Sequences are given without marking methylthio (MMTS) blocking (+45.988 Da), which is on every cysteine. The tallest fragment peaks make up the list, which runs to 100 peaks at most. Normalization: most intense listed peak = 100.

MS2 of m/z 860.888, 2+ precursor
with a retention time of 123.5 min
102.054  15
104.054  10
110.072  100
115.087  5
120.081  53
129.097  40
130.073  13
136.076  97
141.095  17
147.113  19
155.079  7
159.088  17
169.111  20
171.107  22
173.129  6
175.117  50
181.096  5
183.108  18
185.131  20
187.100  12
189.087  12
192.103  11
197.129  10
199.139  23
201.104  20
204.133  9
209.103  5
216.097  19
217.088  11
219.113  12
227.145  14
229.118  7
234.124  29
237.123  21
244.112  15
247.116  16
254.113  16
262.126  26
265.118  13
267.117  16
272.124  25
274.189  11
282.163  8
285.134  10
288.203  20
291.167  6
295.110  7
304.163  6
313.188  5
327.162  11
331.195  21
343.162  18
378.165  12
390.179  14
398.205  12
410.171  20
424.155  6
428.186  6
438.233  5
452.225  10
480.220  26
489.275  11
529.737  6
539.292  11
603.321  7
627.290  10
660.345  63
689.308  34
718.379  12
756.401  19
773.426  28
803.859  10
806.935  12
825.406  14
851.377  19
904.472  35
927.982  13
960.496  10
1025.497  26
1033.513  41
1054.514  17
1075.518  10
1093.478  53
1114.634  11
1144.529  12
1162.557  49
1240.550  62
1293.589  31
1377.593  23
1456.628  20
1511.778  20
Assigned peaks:
  175.117 y1 +R
  489.275 y5
  603.321 y6 +N
  660.345 y7 +G
  773.426 y8 +L
  904.472 y9 +M
  1033.513 y10 +E
  1162.557 y11 +E
  1293.589 y12 +M
  1456.628 y13 +Y
  265.118 b2 +YT
  428.186 b3 +Y
  756.401 y8-NH3
  1144.529 y11-H2O
  410.171 b3-H2O
  237.123 a2
  216.097 internal-AGS
  424.155 internal-YME
  102.054 imm(E)
  104.054 imm(M)
  136.076 imm(Y)
ID: YTYMEEMLGNVAGSR [near certain, 99%]
Modified residues: none | Formula: C73H113N19O25S2 | Calculated mass: 1719.7596 Da | Matched intensity: 32% | Taxon: Gallus gallus | Order not fixed by the main ion series: Y1-T2, V11-S14

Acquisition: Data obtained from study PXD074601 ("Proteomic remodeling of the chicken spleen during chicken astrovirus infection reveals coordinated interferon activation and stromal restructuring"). The sample derives from Gallus gallus. Enzymatic digestion was performed using trypsin. Instrument | Q Exactive.